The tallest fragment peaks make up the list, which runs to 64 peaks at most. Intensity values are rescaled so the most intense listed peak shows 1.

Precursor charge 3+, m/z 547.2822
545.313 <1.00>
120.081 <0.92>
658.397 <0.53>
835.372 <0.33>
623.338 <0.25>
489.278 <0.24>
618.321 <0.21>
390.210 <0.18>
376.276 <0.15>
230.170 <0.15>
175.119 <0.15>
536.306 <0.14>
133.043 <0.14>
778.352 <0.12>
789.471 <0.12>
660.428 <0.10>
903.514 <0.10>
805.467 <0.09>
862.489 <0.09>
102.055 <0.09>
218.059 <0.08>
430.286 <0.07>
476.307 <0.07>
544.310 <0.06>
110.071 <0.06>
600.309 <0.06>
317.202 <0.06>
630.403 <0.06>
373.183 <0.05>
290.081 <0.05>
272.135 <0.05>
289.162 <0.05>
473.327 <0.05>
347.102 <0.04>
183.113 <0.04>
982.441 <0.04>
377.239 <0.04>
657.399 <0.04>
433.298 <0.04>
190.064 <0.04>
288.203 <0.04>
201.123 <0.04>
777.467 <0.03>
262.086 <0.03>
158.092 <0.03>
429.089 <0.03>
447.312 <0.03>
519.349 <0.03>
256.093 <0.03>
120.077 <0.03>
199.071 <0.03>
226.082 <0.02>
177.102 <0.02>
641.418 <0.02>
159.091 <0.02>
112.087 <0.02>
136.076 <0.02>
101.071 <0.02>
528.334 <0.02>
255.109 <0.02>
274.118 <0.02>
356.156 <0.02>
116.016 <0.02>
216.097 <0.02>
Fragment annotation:
102.055 E immonium
112.087 R-NH3 immonium
120.081 F immonium
133.043 C(cam) immonium
158.092 y1-NH3
175.119 y1
183.113 internal VT-H2O
190.064 internal GC(cam)-CO
201.123 internal VT
216.097 internal TN
218.059 internal GC(cam)
230.170 intact tag
262.086 internal C(cam)E-CO
272.135 y2-NH3
289.162 y2
290.081 internal C(cam)E
317.202 b1
347.102 internal GC(cam)E
373.183 y3-NH3
390.210 y3
430.286 b2
489.278 y4
545.313 b3
600.309 y5-H2O
618.321 y5
630.403 a4
658.397 b4
777.467 a5
778.352 y6
805.467 b5
835.372 y7
862.489 b6
982.441 y8
Sequence: (tmt)-SLDLFGC(cam)EVTNR - 0.99
Formula: C67[13C]4H115N18[15N]O23S; Calculated monoisotopic mass: 1638.8238 Da; Precursor mass error: +0.6 ppm; Matched intensity: 75%; Protein match: Acidic leucine-rich nuclear phosphoprotein 32 family member B (Anp32b, Q9EST6); Species: Rattus norvegicus

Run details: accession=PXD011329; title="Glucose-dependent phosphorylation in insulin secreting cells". Organism: Rattus norvegicus. The sample: strain: INS-1E; material: cell lysate; medium: Krebs-Ringer bicarbonate HEPES buffer; multiplexed conditions: high glucose 16.7 mM and low glucose 2.5 mM at 5, 30 and 60 min. Enzyme used for proteolysis: trypsin. MS instrument: LTQ Orbitrap Elite.